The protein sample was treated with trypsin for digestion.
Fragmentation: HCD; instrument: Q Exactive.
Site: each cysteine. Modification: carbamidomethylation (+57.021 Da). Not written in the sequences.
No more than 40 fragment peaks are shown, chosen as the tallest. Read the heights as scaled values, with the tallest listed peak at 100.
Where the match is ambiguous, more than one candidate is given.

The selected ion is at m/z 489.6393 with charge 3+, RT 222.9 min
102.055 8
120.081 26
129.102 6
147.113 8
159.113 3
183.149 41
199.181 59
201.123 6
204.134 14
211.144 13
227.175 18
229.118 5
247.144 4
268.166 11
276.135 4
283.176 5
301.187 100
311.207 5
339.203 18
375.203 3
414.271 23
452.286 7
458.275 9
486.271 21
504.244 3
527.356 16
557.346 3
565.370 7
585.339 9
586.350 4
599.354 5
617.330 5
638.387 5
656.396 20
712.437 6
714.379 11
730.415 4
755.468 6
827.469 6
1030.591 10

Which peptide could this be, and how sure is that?
IIPIGAFVEILPGK
Est. probability: 0.99

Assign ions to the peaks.
* 102.055 = Imm-E
* 120.081 = Imm-F
* 129.102 = y1-H2O
* 147.113 = y1
* 183.149 = IP-CO internal
* 199.181 = a2
* 201.123 = VE-CO internal
* 204.134 = y2
* 211.144 = IP internal
* 227.175 = b2
* 229.118 = VE internal
* 247.144 = FV internal
* 268.166 = PIG internal
* 276.135 = GAF internal
* 283.176 = y3-H2O
* 301.187 = y3
* 339.203 = PIGA internal
* 375.203 = GAFV internal
* 414.271 = y4
* 486.271 = PIGAF internal
* 527.356 = y5
* 565.370 = b6
* 585.339 = PIGAFV internal
* 638.387 = y6-H2O
* 656.396 = y6
* 712.437 = b7
* 755.468 = y7
* 1030.591 = y10

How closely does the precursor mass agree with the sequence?
m/z (calc) = 489.6376; error = +3.6 ppm.

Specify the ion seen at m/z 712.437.
The identity of the m/z 712.437 peak is b7: the first 7 residues (IIPIGAF), charge 1+.

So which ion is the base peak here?
The annotation at m/z 301.187 is y3, which stands for the last 3 residues (PGK), charge 1+.